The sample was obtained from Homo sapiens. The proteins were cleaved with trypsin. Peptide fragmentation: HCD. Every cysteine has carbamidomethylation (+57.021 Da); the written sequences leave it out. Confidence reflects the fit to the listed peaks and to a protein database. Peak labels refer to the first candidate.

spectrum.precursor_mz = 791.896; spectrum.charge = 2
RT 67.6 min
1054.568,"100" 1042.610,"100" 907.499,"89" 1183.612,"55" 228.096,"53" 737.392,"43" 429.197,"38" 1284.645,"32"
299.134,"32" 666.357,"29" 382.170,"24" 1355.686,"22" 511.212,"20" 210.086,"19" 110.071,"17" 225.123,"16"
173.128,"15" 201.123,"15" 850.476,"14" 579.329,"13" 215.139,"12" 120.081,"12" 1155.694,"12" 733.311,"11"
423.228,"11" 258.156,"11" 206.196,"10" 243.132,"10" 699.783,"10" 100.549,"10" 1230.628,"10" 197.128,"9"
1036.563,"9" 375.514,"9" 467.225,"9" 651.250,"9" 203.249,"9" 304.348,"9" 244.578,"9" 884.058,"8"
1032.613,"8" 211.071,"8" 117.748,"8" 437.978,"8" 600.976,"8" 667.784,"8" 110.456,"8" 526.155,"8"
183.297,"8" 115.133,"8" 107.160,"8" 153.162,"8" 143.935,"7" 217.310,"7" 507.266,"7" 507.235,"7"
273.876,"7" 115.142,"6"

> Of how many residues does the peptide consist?
Residue count: 15.

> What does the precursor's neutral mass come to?
It is 1581.777 Da, since (m/z − 1.00728) × 2 gives that value.

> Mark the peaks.
immonium F = 120.08, b2-H2O = 210.09, b2-NH3 = 211.07, b2 = 228.10, y2-H2O = 258.16, b3 = 299.13, b4-H2O = 382.17, y3 = 423.23, b5-H2O = 511.21, y5 = 579.33, y6 = 666.36, b7 = 733.31, y7 = 737.39, y8 = 850.48, y9 = 907.50, y10-H2O = 1036.56, y10 = 1054.57, y11 = 1183.61, y12 = 1284.65, y13 = 1355.69

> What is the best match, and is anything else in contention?
(+42.01)-ANATEFGLASGVFTR (almost certain)

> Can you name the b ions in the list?
b2, b3 and b7.